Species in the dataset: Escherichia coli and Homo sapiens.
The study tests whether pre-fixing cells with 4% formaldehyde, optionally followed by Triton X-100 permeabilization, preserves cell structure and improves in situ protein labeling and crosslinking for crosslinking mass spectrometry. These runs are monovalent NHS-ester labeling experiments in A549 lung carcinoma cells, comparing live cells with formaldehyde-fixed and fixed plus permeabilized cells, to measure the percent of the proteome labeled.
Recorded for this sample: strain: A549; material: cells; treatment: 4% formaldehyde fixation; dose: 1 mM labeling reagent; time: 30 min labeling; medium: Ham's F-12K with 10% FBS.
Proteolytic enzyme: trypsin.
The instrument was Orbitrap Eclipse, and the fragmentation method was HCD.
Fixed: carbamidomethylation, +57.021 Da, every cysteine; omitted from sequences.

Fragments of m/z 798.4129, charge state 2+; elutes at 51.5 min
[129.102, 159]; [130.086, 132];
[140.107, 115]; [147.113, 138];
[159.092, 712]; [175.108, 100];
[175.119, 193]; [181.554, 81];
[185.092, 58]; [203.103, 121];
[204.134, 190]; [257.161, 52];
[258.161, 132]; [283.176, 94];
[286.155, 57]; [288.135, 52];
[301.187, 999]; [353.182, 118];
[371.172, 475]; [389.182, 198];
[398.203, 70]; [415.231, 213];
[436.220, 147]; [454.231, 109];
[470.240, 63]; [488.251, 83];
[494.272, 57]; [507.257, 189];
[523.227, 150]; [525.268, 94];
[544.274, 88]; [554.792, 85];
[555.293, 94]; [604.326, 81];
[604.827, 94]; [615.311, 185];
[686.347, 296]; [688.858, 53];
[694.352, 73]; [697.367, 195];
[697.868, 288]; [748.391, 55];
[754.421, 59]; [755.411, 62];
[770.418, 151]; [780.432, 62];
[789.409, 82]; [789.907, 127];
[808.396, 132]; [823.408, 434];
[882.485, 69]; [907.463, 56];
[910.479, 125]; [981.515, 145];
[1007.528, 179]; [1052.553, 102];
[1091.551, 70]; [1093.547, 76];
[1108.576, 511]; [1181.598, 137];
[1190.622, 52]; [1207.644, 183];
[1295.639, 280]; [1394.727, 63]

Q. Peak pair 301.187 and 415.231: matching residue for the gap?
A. The residue mass of asparagine (N) is 114.043, which matches the gap of 114.044.

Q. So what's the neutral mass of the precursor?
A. It is 1594.811 Da, since (m/z − 1.00728) × 2 gives that value.

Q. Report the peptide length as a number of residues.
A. 14 residues.

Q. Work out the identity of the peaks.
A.
147.113 → y_1
204.134 → y_2
301.187 → y_3
415.231 → y_4
544.274 → y_5
615.311 → y_6
686.347 → y_7
823.408 → y_8
1007.528 → y_9
1108.576 → y_10
554.792 → y_10^2
1207.644 → y_11
604.326 → y_11^2
697.367 → y_12^2
203.103 → b_2
389.182 → b_3
488.251 → b_4
910.479 → b_7
981.515 → b_8
1052.553 → b_9
1181.598 → b_10
1295.639 → b_11
129.102 → y_1-H2O
130.086 → y_1-NH3
283.176 → y_3-H2O
398.203 → y_4-NH3
1091.551 → y_10-NH3
1190.622 → y_11-NH3
688.858 → y_12-NH3^2
185.092 → b_2-H2O
371.172 → b_3-H2O
470.240 → b_4-H2O
755.411 → b_6-H2O
175.108 → a_2
882.485 → a_7
789.409 → p-H2O^2
789.907 → p-NH3^2
258.161 → internal WV-CO
286.155 → internal WV
288.135 → internal TW
494.272 → internal TK(+56.03)HA
159.092 → W immonium
555.293 → y_10^2+i
604.827 → y_11^2+i
697.868 → y_12^2+i

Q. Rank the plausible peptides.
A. TTWVTK(+56.03)HAAENPGK
Confidence: 90%
Alternative assignments: -

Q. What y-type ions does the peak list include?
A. y1, y2, y3, y4, y5, y6, y7, y8, y9, y10, y11 and y12.